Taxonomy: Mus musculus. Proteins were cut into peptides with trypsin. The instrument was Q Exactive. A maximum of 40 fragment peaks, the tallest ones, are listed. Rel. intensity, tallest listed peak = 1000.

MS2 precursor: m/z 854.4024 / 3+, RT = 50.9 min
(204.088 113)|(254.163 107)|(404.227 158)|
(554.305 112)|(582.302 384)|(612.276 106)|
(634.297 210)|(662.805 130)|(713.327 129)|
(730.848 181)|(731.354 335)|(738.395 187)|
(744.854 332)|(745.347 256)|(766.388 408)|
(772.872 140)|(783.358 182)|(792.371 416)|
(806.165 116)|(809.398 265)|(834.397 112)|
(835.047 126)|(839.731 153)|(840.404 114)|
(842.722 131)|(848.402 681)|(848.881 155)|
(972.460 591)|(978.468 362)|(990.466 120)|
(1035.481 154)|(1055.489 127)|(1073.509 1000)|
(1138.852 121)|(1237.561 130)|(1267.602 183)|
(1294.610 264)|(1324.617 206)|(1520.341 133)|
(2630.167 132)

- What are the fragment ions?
  404.227  y3
809.398  y6
972.460  y7
1073.509  y8
1267.602  y9
634.297  y9^2
1324.617  y10
662.805  y10^2
713.327  y11^2
792.371  y13^2
990.466  y17^2
254.163  b2
582.302  b6
766.388  b8
978.468  b10
1035.481  b11
1294.610  b14
744.854  b15^2
1055.489  y8-H2O
783.358  y13-H2O^2
554.305  a6
738.395  a8
848.402  prec-H2O^3

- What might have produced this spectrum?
  RPGAAEPSPDGTTGH(+57.02)TYNQYTQR
Match probability: 90%

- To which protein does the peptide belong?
  Fibronectin (Fn1, P11276), residues 2425 to 2447.

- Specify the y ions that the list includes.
  y3, y6, y7, y8, y9, y10, y11, y13 and y17.

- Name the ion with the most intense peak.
  m/z 1073.509, ion y8, the last 8 residues (TYNQYTQR), charge 1+.

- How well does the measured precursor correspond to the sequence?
  The m/z should be 854.3970 in theory, so the error is +6.4 ppm.